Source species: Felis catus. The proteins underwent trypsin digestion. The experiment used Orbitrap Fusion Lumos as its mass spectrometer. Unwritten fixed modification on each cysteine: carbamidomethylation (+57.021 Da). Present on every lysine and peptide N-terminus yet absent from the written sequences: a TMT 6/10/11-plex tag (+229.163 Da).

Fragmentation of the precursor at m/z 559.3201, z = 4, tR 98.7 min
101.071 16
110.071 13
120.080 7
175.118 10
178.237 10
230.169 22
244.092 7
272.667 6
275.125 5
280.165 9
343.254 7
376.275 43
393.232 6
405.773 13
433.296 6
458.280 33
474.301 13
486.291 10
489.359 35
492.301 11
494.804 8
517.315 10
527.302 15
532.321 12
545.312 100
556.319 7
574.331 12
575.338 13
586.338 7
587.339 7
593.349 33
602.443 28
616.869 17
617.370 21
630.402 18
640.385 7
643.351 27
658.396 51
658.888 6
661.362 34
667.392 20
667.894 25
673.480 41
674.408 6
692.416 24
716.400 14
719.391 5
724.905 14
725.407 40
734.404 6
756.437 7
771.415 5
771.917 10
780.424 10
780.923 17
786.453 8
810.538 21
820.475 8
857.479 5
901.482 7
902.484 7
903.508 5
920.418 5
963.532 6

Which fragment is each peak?
101.07 → imm(Q)
110.07 → imm(H)
230.17 → whole tag
244.09 → internal QD
275.13 → internal HH
343.25 → b(1)
376.28 → y(1)
405.77 → y(5)^2+
458.28 → b(2)
474.30 → y(6)^2+
489.36 → y(2)
517.32 → a(3)
527.30 → b(3)-H2O
545.31 → b(3)
602.44 → y(3)
616.87 → y(9)^2+
617.37 → y(9)^2+ M+1
630.40 → a(4)
640.39 → b(4)-H2O
658.40 → b(4)
667.39 → y(10)^2+
667.89 → y(10)^2+ M+1
673.48 → y(4)
724.91 → y(11)^2+
780.42 → y(12)-NH3^2+
780.92 → y(12)-NH3^2+ M+1
786.45 → b(5)
810.54 → y(5)
901.48 → b(6)
902.48 → b(6) M+1

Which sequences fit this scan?
LDSLQDTGIDHHALLK
Confidence in the match: 0.99
Other contenders: n/a

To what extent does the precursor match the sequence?
Computed m/z 559.3191, giving +1.8 ppm error.